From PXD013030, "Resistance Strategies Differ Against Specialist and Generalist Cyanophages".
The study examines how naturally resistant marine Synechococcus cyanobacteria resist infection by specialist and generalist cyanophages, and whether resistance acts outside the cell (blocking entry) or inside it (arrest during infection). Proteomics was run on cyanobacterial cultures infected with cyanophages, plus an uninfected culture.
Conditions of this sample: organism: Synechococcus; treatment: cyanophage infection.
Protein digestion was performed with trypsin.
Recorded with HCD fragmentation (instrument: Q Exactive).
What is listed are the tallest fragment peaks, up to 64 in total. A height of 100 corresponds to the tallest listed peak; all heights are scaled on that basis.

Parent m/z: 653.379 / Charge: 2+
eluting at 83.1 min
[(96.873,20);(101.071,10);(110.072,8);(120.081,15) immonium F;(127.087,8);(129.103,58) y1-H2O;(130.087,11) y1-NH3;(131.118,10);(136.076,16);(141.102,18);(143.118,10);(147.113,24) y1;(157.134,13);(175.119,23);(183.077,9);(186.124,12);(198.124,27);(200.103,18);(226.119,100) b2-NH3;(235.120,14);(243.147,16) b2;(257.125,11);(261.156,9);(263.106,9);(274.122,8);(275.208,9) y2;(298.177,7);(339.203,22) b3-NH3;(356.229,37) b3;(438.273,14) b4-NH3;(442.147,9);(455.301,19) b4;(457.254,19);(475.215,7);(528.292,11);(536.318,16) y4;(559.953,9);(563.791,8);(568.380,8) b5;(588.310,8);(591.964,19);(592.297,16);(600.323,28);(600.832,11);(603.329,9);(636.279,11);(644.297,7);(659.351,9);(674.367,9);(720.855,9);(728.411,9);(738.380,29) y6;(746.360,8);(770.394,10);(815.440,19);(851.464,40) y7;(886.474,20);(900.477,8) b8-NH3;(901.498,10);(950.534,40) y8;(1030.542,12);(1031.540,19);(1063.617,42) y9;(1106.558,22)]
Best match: (cam)-GKLVLSDFNKK
ID confidence: 55%
Runners-up: GK(cam)LVLSDFNKK 15%; none of these 30%